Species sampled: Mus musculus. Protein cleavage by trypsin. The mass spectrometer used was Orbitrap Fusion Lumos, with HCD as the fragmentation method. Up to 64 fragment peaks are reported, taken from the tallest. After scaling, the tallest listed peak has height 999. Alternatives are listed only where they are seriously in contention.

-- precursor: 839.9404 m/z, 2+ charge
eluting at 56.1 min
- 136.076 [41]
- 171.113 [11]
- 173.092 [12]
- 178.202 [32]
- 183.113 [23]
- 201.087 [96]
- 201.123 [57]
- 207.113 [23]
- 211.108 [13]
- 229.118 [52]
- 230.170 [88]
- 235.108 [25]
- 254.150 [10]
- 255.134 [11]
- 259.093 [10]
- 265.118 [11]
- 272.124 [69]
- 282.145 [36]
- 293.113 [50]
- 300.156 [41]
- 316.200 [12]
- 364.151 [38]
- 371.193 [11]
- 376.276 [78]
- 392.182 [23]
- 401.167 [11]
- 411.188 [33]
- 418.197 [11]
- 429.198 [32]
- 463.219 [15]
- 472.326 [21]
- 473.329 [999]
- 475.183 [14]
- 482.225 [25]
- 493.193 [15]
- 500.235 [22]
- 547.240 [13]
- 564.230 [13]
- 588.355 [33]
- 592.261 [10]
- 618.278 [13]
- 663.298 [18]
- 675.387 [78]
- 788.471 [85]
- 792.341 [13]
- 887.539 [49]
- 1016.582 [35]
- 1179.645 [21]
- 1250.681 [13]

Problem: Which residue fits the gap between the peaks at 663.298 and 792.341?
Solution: The residue matching the gap of 129.043 is glutamate (E), residue mass 129.043.

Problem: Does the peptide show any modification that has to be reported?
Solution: Yes (a TMT 6/10/11-plex tag on K13).

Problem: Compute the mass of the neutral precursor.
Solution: With 1.00728 as the proton mass, (m/z − 1.00728) × 2 = 1677.866 Da.

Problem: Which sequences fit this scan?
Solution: EVAEAYEVLSDPK(+229.16)
Chance of being right: 99%
Alternatives: none close

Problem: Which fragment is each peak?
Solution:
136.076: immonium Y
171.113: int VA
173.092: int AE-CO
201.087: int AE
201.123: a2
207.113: int AY-CO
211.108: b2-H2O
229.118: b2
230.170: intact tag
235.108: int AY
265.118: int YE-CO
272.124: int AEA
282.145: b3-H2O
293.113: int YE
300.156: b3
364.151: int EAY
371.193: int VAEA
376.276: y1
392.182: int YEV
411.188: b4-H2O
429.198: b4
463.219: int AYEV
473.329: y2
482.225: b5-H2O
493.193: int EAYE
500.235: b5
588.355: y3
663.298: b6
675.387: y4
788.471: y5
792.341: b7
887.539: y6
1016.582: y7
1179.645: y8
1250.681: y9

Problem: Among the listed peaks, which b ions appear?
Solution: b2, b3, b4, b5, b6 and b7.

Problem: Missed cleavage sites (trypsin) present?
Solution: None were missed.